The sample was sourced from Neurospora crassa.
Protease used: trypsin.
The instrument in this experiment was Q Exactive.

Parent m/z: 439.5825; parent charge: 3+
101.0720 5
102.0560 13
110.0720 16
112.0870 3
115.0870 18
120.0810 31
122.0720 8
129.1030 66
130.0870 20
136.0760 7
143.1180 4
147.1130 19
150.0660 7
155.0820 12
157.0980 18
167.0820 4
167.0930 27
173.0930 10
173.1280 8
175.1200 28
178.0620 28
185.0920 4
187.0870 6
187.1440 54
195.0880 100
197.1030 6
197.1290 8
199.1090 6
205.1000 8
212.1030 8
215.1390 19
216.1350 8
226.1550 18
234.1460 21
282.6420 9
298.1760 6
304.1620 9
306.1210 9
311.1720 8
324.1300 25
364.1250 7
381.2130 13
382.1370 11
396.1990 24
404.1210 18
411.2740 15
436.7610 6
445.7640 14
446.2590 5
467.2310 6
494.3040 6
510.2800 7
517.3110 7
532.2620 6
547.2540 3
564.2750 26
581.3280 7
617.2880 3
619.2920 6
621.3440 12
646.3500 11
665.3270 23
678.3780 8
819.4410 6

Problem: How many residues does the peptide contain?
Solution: 12 residues in total.

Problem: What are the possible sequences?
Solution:
1) EAGRPKPSIFSK - very high, 99%

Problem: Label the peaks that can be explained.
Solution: 147.1130: y1 +K, 234.1460: y2 +S, 381.2130: y3 +F, 494.3040: y4 +I, 581.3280: y5 +S, 678.3780: y6 +P, 129.1030: y1-H2O, 130.0870: y1-NH3, 216.1350: y2-H2O, 396.1990: b4-H2O, 621.3440: b6-H2O, 311.1720: b6-H2O 2+, 102.0560: a1, 173.0930: a2, 298.1760: PSI internal, 112.0870: imm. R-NH3, 120.0810: imm. F

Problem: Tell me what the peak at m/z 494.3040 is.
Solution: mz=494.3040; ion=y4; description=the last 4 residues (IFSK), charge 1+

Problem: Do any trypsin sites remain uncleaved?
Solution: The peptide contains none.